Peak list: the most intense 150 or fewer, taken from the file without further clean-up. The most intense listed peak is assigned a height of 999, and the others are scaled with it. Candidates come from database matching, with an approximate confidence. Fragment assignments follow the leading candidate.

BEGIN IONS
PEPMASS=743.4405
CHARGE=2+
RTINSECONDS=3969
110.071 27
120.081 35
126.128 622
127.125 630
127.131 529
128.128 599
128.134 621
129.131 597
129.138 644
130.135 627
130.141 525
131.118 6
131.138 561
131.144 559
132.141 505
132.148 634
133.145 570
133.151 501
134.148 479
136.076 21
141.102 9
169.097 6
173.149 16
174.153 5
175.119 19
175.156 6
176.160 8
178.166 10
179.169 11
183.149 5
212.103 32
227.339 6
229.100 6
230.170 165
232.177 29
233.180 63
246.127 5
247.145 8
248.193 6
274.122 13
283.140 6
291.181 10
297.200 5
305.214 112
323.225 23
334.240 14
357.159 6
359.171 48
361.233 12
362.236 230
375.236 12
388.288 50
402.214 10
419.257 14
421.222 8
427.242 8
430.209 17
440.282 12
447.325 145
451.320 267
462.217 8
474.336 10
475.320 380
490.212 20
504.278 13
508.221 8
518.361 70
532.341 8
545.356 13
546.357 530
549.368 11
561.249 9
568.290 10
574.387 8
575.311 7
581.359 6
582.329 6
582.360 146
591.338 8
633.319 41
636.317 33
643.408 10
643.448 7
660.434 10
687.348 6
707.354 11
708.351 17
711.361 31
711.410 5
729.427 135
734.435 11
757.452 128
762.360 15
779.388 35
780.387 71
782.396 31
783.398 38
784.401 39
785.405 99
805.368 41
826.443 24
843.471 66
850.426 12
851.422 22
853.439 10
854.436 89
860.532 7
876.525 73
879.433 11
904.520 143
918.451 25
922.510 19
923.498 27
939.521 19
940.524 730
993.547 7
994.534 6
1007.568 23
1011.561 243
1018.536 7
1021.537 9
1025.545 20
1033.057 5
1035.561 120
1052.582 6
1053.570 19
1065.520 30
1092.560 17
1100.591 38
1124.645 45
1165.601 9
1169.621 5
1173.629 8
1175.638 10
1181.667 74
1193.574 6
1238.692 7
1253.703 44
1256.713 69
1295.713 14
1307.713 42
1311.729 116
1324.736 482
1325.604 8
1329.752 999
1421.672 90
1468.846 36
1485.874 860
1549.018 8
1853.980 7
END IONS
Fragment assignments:
451.320 → y1
582.360 → y2
729.427 → y3
843.471 → y4
940.524 → y5
1011.561 → y6
1124.645 → y7
362.236 → b1
475.320 → b2
546.357 → b3
643.408 → b4
757.452 → b5
904.520 → b6
1035.561 → b7
826.443 → y4-NH3
923.498 → y5-NH3
994.534 → y6-NH3
1018.536 → b7-NH3
334.240 → a1
447.325 → a2
518.361 → a3
876.525 → a6
1007.568 → a7
734.435 → p-H2O 2+
1485.874 → p
141.102 → int. AP-CO
169.097 → int. AP
212.103 → int. PN
283.140 → int. APN
359.171 → int. PNF
430.209 → int. APNF
490.212 → int. PNFM
120.081 → immonium F
305.214 → tag ion
126.128 → tag reporter
127.125 → tag reporter
127.131 → tag reporter
128.128 → tag reporter
128.134 → tag reporter
129.131 → tag reporter
129.138 → tag reporter
130.135 → tag reporter
130.141 → tag reporter
131.138 → tag reporter
131.144 → tag reporter
132.141 → tag reporter
132.148 → tag reporter
133.145 → tag reporter
133.151 → tag reporter
134.148 → tag reporter
Call: (+304.21)-GIAPNFMK(+304.21) - 60%; or (+304.21)-GLAPNFMK(+304.21) - 40%
Mass alone cannot separate the I and L versions.
Measured neutral mass: 1484.866 Da

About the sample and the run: The analysed material came from Rattus norvegicus. Recorded for this sample: material: hippocampus; time: young adult (8 weeks old at start); tmt mix: ethanol gavage and water gavage rats; fraction: 17. enzyme=trypsin. The instrument used was Q Exactive HF.